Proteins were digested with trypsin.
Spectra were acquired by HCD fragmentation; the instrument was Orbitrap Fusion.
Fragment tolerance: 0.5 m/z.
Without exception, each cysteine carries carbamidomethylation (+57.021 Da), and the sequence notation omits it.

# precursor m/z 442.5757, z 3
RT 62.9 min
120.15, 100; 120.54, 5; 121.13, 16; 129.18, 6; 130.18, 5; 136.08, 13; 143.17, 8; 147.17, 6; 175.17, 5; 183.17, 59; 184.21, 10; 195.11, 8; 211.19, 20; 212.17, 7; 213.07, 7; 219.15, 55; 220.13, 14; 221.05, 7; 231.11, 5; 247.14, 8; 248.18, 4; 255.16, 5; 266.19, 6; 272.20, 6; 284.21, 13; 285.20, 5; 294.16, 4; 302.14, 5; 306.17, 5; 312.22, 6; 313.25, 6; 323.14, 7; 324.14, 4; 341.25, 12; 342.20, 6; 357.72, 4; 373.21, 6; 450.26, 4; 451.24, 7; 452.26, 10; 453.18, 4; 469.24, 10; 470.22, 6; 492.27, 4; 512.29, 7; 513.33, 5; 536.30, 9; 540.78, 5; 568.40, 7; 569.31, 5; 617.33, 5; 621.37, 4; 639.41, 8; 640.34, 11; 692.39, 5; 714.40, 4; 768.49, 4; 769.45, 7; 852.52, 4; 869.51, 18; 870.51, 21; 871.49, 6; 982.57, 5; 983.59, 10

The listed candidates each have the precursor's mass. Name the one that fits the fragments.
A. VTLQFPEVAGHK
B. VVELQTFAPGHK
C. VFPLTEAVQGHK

Result: C, VFPLTEAVQGHK. Count the b and y ions that match: 4 for A, 6 for B and 12 for C.

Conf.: 0.99
Ions assigned:
147.17 y1
284.21 y2
341.25 y3
469.24 y4
568.40 y5
639.41 y6
768.49 y7
869.51 y8
982.57 y9
247.14 b2
129.18 y1-18
266.19 y2-18
451.24 y4-18
452.26 y4-17
219.15 a2
120.15 immonium F
453.18 y4-17 M+1